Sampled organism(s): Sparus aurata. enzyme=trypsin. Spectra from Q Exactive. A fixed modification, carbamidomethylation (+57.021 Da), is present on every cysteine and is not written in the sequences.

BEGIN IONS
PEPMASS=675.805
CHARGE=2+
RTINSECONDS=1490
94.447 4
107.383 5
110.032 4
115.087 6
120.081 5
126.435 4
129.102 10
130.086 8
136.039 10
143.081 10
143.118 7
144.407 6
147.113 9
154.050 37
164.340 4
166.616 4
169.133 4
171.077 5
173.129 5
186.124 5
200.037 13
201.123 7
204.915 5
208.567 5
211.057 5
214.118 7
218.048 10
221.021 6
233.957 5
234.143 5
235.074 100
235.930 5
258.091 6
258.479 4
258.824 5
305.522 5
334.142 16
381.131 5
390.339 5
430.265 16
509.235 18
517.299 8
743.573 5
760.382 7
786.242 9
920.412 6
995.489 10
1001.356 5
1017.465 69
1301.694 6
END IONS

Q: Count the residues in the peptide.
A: It contains 12 residues.

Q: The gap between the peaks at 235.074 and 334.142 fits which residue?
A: The spacing of 99.068 matches valine (V), whose residue mass is 99.068.

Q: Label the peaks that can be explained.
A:
147.113: y1
430.265: y4
517.299: y5
760.382: y7
920.412: y8
1017.465: y9
509.235: y9++
235.074: b2
334.142: b3
129.102: y1-H2O
130.086: y1-NH3
171.077: b2-CH4SO
258.091: int(PC)

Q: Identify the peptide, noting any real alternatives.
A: {"SM[Oxidation]VPCQDSPSVK": 0.99}

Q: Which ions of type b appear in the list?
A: b2 and b3.

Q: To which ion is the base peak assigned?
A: The identity of the m/z 235.074 peak is b2: the first 2 residues (SM), charge 1+.